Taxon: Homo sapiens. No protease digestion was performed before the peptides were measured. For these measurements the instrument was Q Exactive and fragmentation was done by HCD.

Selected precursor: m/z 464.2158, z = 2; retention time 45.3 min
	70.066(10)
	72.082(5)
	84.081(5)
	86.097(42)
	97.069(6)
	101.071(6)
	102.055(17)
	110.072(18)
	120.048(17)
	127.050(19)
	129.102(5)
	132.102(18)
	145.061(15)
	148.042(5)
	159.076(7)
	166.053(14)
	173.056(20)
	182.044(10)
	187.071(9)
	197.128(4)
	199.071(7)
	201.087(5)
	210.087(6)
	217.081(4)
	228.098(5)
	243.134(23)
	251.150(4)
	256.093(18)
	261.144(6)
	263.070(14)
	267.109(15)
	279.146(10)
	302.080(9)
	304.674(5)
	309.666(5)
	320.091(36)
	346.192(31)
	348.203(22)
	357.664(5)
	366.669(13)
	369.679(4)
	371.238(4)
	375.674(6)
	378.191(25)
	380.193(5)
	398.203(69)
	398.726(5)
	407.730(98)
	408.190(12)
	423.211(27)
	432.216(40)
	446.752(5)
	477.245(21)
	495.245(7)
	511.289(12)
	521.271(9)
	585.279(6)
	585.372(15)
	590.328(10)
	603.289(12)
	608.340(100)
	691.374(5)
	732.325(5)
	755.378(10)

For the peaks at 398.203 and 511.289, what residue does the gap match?
The gap is 113.086, which matches leucine or isoleucine (L/I), residue mass 113.084.

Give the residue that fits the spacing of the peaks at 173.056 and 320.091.
Gap 147.035: methionine (M) with oxidation, residue mass 147.035.

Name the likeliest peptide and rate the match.
GDM[Oxidation]PIHEL (secure)

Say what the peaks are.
[(70.066, "imm P"), (86.097, "imm L/I"), (102.055, "imm E"), (110.072, "imm H"), (132.102, "y1"), (145.061, "a2"), (173.056, "b2"), (243.134, "y2-H2O"), (251.150, "internal-IH"), (256.093, "b3-CH4SO"), (261.144, "y2"), (263.070, "internal-DM[Oxidation]"), (267.109, "internal-HE"), (302.080, "b3-H2O"), (304.674, "y5^2"), (320.091, "b3"), (346.192, "y6-CH4SO^2"), (348.203, "internal-PIH"), (378.191, "y6^2"), (380.193, "y3-H2O"), (398.203, "y3"), (432.216, "prec-CH4SO^2"), (477.245, "internal-PIHE"), (511.289, "y4"), (590.328, "y5-H2O"), (603.289, "b6-CH4SO"), (608.340, "y5"), (691.374, "y6-CH4SO"), (755.378, "y6")]

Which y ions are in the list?
y1, y2, y3, y4, y5 and y6.